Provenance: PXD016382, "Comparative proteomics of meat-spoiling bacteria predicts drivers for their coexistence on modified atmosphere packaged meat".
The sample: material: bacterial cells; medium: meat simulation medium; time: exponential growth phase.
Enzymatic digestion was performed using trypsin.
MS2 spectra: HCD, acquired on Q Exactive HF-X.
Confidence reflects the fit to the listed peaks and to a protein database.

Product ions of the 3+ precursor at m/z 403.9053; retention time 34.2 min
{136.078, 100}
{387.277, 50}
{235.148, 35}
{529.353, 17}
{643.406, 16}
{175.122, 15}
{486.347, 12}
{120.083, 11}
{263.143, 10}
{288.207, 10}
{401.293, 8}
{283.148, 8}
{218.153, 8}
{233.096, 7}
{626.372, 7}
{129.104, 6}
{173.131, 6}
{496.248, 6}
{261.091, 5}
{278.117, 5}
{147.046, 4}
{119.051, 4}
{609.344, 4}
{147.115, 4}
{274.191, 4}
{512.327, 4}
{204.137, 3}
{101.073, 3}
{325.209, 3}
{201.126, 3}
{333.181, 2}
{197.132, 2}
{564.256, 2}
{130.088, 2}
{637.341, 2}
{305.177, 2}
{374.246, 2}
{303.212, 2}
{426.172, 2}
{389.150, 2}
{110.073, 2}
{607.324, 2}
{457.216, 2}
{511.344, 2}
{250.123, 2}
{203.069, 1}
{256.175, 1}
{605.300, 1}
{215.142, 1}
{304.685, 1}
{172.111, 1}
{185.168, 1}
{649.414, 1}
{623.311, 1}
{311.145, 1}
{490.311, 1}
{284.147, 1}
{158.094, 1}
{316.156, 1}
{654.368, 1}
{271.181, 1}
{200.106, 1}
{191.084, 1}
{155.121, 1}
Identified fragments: Imm-F 120.08, y1-NH3+ 130.09, y1+ 147.12, y2+ 204.14, y4+ 374.25, b4+ 490.31
Best hit: KLTFTGSTAVGK
Reliability: probable
Modified residues: none; Calculated monoisotopic mass: 1208.6765 Da; Precursor error: +14.5 ppm; Share of listed intensity explained: 5%